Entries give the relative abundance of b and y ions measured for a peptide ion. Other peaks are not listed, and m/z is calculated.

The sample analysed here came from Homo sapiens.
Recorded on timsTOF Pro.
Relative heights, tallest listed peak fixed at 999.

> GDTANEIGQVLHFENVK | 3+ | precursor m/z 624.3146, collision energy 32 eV
274.103 616 b3
360.224 876 y3
493.277 431 y8²⁺
585.817 800 y10²⁺
588.226 137 b6
636.335 787 y5
642.359 438 y11²⁺
706.880 999 y12²⁺
756.360 370 b14²⁺
763.902 800 y13²⁺
773.394 622 y6
886.478 622 y7
985.547 814 y8
1170.627 424 y10
1283.711 363 y11

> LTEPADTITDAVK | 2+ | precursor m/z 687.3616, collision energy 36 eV
215.139 185 b2
317.218 134 y3
344.182 90 b3
432.245 308 y4
441.234 169 b4
512.271 131 b5
533.293 412 y5
627.298 23 b6
646.377 462 y6
728.346 27 b7
747.425 307 y7
841.430 65 b8
862.452 408 y8
933.489 452 y9
942.478 87 b9
1030.542 999 y10
1159.584 343 y11
1227.610 36 b12
1260.632 102 y12

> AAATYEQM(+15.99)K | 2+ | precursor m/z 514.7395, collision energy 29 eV
315.166 515 b4
551.249 905 y4
714.313 999 y5
815.360 578 y6
886.398 773 y7
957.435 835 y8

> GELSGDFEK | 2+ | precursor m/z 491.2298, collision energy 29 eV
276.155 140 y2
300.155 122 b3
387.187 131 b4
423.224 150 y3
538.251 93 y4
595.272 685 y5
682.304 891 y6
795.388 999 y7
924.431 108 y8

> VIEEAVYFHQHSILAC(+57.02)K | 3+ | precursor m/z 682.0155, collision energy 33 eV
471.245 218 b4
620.816 608 y10²⁺
641.350 512 b6
677.333 999 b11²⁺
702.348 493 y11²⁺
787.401 589 y13²⁺
828.440 551 y7
851.922 538 y14²⁺
916.443 723 y15²⁺
972.985 359 y16²⁺

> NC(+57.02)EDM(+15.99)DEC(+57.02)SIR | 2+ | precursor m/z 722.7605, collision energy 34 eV
275.081 90 b2
288.203 450 y2
375.235 350 y3
404.123 544 b3
519.150 375 b4
535.266 999 y4
664.308 524 y5
666.186 285 b5
779.335 774 y6
781.213 260 b6
926.371 619 y7
1041.398 310 y8
1170.440 240 y9

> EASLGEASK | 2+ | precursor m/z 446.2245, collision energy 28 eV
305.182 433 y3
434.225 418 y4
491.246 910 y5
604.330 566 y6
691.362 999 y7
762.399 438 y8

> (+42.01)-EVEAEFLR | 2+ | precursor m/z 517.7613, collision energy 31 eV
288.203 999 y2
564.314 537 y4
600.251 710 b5
635.351 312 y5
747.320 722 b6
863.462 150 y7

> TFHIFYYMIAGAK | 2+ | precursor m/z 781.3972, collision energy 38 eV
386.182 999 b3
499.266 410 b4
646.335 416 b5
753.396 502 y7
809.398 144 b6
916.460 497 y8
972.461 173 b7
1063.528 838 y9
1103.502 318 b8
1176.612 439 y10
1216.586 358 b9
1287.623 838 b10
1313.671 329 y11
1344.645 277 b11